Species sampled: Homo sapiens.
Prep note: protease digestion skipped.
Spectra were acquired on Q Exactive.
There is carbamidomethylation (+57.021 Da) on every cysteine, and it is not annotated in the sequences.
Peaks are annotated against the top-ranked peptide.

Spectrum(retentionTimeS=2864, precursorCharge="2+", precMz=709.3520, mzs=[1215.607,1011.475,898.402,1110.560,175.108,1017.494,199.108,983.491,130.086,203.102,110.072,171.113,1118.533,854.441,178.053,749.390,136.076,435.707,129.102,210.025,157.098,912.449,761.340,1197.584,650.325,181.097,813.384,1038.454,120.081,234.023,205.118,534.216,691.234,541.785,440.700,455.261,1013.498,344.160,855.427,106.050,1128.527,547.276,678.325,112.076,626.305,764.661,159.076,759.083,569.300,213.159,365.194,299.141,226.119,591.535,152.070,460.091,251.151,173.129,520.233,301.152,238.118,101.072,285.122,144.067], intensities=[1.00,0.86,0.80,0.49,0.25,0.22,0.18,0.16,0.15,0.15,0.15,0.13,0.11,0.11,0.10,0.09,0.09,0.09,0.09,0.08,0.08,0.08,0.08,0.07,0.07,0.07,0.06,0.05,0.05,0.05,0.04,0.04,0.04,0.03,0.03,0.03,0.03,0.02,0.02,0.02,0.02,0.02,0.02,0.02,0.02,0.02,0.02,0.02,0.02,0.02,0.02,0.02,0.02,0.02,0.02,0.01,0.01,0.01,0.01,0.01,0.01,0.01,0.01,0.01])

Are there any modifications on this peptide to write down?
No modification to report.

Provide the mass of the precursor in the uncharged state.
By the relation M = (m/z − 1.00728) × 2, M is 1416.689 Da.

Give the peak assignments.
106.050 (y1), 110.072 (immonium H), 136.076 (immonium Y), 175.108 (a2), 203.102 (b2), 205.118 (y2), 365.194 (LNH internal), 455.261 (y4), 534.216 (PTYGD internal), 569.300 (y5), 650.325 (y12-NH3^2+), 854.441 (y8), 1017.494 (y9), 1118.533 (y10), 1197.584 (y11-H2O), 1215.607 (y11)

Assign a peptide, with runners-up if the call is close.
TTPTYGDLNHLVS 99%

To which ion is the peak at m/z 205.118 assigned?
At m/z 205.118: y2, corresponding to the last 2 residues (VS), charge 1+.

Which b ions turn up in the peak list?
b2.

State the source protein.
Tubulin beta-4A chain (TUBB4A, P04350), residues 218 to 230 (not unique: other genes encoding it, 6).

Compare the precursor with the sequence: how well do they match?
Calculation gives m/z 709.3515, hence an error of +0.7 ppm.